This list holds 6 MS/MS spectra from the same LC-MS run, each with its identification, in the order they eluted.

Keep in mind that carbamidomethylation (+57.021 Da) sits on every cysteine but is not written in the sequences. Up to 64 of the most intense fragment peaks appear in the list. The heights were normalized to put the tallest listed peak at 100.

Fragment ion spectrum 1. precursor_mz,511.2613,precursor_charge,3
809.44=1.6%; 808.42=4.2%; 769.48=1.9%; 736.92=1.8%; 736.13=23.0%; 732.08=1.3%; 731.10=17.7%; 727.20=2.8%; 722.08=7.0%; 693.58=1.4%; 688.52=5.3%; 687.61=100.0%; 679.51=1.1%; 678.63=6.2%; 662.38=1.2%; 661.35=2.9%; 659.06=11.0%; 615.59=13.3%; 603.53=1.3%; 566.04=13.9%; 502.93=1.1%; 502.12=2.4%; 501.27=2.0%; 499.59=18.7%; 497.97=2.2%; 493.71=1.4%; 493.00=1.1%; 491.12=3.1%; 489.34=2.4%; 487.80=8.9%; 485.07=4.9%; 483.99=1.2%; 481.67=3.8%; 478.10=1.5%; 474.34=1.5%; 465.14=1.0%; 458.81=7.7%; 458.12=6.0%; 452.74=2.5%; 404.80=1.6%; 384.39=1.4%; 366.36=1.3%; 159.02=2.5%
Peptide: ASGSVNREQEDIVK [99%]
Modifications: none | Neutral mass: 1530.762 Da
Peak labels: 159.02 (b2+), 458.81 (y12+++), 487.80 (y13+++), 566.04 (y9++), 615.59 (y10++), 659.06 (y11++), 687.61 (y12++), 722.08 (y13-H2O++), 731.10 (y13++)

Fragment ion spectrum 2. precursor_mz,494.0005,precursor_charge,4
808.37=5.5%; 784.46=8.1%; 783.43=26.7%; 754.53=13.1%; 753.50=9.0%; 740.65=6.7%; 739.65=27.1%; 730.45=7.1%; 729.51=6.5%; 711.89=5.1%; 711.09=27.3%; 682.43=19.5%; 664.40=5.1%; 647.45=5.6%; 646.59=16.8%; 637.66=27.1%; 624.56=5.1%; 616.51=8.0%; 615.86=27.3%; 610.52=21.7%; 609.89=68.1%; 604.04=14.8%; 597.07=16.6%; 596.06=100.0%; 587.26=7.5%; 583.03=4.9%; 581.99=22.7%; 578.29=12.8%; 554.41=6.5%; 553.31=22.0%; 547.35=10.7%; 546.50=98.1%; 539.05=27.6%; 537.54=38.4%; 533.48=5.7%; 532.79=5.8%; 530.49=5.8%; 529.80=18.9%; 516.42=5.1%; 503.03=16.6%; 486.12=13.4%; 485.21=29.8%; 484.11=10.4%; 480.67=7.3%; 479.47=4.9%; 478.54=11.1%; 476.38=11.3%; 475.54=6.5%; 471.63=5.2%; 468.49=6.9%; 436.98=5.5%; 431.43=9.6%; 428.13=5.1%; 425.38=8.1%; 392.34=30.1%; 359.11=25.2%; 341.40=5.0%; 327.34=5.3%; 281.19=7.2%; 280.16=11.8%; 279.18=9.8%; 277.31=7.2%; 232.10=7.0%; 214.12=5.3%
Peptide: NRRLFTSESVTEGHPDK [99%]
Modifications: none | Neutral mass: 1971.973 Da
Peak labels: 359.11 (y3+), 392.34 (y7++), 431.43 (b11+++), 485.21 (y9++), 503.03 (b8++), 537.54 (b9-H2O++), 546.50 (b9++), 553.31 (y5+), 554.41 (y5+ M+1), 596.06 (b10++), 609.89 (b16+++), 646.59 (b11++), 664.40 (y6-H2O+), 682.43 (y6+), 711.09 (b12++), 739.65 (b13++), 783.43 (y7+), 784.46 (y7+ M+1)

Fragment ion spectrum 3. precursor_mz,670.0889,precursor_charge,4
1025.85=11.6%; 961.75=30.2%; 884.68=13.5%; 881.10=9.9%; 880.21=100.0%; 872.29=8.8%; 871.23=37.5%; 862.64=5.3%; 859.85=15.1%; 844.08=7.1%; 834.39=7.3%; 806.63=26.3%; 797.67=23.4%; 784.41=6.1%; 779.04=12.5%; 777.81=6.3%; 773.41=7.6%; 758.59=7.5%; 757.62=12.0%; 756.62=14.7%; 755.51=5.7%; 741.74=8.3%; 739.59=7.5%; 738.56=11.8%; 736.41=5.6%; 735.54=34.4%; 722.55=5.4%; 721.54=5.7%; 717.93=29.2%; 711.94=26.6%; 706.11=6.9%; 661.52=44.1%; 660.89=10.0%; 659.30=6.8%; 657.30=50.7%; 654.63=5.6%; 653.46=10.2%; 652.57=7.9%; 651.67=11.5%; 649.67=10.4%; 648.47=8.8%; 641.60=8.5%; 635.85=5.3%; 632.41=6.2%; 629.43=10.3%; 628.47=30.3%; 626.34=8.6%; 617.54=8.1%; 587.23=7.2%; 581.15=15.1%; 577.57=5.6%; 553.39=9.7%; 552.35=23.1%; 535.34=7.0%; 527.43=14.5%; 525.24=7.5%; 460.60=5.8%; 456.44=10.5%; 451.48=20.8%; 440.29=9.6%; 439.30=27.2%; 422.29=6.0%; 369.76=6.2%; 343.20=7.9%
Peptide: QSLRYGENPHQEATFYQTALPVK [99%]
Modifications: none | Neutral mass: 2676.326 Da
Peak labels: 343.20 (y3+), 439.30 (y4-NH3+), 440.29 (y4-NH3+ M+1), 456.44 (y4+), 527.43 (y5+), 628.47 (y6+), 629.43 (y6+ M+1), 641.60 (b16+++), 648.47 (b5+), 717.93 (b18+++), 738.56 (y7-H2O+), 741.74 (b19+++), 756.62 (y7+), 797.67 (b14-H2O++), 806.63 (b14++), 834.39 (b7+), 871.23 (b15-H2O++), 880.21 (b15++), 961.75 (b16++), 1025.85 (b17++)

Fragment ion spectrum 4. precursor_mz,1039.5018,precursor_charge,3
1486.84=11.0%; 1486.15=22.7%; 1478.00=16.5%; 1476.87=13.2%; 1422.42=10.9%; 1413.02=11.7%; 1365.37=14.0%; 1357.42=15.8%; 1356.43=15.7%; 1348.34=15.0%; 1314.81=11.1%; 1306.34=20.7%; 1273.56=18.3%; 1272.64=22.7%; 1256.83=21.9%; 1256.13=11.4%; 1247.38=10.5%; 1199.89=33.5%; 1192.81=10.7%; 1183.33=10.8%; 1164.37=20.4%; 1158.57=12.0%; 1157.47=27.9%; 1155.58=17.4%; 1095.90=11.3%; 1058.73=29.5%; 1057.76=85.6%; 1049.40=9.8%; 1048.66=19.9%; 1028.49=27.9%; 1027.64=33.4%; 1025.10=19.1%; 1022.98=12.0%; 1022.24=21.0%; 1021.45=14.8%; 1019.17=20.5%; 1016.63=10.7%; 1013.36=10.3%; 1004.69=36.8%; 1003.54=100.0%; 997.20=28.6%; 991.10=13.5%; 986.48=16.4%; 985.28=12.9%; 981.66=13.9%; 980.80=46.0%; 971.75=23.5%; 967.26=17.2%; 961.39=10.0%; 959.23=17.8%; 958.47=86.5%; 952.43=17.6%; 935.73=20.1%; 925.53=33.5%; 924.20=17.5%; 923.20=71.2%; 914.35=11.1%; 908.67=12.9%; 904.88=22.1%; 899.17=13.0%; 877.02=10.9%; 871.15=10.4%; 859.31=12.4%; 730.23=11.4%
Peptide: EDVYVLAHDDDRTERLADNTNANTIGAK [90%]
Modifications: none | Neutral mass: 3115.484 Da
Peak labels: 730.23 (y14++), 923.20 (y17++), 925.53 (y25+++), 958.47 (y26+++), 980.80 (y18++), 986.48 (y10-NH3+), 1003.54 (y10+), 1004.69 (y10+ M+1), 1057.76 (b18++), 1157.47 (b10+), 1158.57 (b10+ M+1), 1164.37 (y21++), 1199.89 (y22++), 1256.13 (y23++), 1272.64 (b11+), 1273.56 (b11+ M+1), 1314.81 (b23++), 1365.37 (b24++)

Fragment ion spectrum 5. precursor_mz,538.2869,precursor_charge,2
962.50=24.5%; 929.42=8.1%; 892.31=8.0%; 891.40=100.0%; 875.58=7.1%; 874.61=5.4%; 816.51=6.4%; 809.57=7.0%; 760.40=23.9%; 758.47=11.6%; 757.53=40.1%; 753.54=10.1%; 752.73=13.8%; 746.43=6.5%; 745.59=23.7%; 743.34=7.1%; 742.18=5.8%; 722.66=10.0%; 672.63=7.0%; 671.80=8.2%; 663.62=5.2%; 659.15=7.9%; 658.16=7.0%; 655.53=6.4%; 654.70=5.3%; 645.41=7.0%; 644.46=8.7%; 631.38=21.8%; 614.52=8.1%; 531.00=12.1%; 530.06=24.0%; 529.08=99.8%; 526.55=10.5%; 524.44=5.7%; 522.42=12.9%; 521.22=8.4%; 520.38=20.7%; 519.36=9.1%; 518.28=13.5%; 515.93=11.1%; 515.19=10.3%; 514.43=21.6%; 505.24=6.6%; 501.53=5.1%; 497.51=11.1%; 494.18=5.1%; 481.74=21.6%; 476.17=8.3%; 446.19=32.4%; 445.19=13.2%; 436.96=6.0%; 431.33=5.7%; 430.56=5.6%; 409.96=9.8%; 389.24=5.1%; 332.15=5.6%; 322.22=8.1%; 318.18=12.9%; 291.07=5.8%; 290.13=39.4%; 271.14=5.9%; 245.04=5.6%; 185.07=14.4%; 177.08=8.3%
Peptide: IAMEIEELK [99%]
Modifications: none | Neutral mass: 1074.559 Da
Peak labels: 185.07 (b2+), 389.24 (y3+), 445.19 (b4+), 446.19 (y7++), 481.74 (y8++), 518.28 (y4+), 529.08 (precursor-H2O++), 631.38 (y5+), 743.34 (y6-NH3+), 760.40 (y6+), 816.51 (b7+), 891.40 (y7+), 892.31 (y7+ M+1), 929.42 (b8+), 962.50 (y8+)

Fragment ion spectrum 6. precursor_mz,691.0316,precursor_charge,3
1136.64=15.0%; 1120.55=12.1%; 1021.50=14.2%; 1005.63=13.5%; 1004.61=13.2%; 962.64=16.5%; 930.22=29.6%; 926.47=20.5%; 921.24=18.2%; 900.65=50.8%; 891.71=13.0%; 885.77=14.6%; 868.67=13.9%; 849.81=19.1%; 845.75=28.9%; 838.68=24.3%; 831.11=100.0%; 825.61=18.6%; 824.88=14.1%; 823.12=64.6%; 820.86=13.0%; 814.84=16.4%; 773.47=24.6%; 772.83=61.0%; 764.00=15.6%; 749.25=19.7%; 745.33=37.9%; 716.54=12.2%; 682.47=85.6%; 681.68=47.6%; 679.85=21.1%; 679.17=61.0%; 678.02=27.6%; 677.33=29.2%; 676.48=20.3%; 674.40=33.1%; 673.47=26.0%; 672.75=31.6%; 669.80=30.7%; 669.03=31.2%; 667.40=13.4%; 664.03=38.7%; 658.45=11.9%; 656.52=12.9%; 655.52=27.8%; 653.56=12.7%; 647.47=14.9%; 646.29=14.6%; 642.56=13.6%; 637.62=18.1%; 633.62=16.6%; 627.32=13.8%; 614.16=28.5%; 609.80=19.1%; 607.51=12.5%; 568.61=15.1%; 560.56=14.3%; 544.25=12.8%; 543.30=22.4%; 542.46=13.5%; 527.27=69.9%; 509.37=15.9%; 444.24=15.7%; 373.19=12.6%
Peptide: VISSDRVLELDVAM[+15.9949]PGTPR [90%]
Modifications: oxidation on M14 | Neutral mass: 2070.073 Da
Peak labels: 373.19 (y3+), 527.27 (y5+), 664.03 (b12++), 674.40 (y6+), 745.33 (y7+), 772.83 (b14++), 900.65 (b17++), 930.22 (y17++)

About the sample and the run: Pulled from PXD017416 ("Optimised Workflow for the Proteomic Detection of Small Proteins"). Organism: Bacillus subtilis subsp. subtilis str. 168. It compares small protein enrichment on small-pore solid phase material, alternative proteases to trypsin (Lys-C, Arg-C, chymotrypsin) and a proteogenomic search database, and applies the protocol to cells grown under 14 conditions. Sample conditions: strain: 168 trp+; material: cells (intracellular proteins); extract: Lys-C digest; method: LTQ Orbitrap Elite, CID. Digestion was done with trypsin. The fragmentation method was CID. Fragment tolerance: 0.5 m/z.